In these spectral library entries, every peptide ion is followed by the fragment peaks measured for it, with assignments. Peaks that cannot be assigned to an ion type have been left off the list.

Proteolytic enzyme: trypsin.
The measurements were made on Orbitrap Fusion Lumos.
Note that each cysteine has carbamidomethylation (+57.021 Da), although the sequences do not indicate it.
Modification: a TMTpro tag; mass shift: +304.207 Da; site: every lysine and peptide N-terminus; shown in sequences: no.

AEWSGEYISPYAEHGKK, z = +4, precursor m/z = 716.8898
136.075[44][Imm-Y] 274.103[6][internal SGE] 376.251[9][b1] 426.599[6][y6(3+)] 451.320[16][y1]
470.824[29][y3(2+)] 480.952[6][y7(3+)] 505.293[30][b2] 513.303[30][y8(3+)] 539.354[35][y4(2+)]
542.313[18][y9(3+)] 603.875[19][y5(2+)] 639.393[25][y6(2+)] 691.372[26][b3] 720.926[15][y7(2+)]
769.451[84][y8(2+)] 778.403[24][b4] 812.967[65][y9(2+)] 835.425[28][b5] 869.510[15][y10(2+)]
936.474[10][a6] 940.642[8][y3] 951.043[7][y11(2+)] 964.467[100][b6] 1099.535[9][a7]
1127.529[49][b7] 1240.615[9][b8] 1327.648[6][b9]
Assignment confidence: high, 99%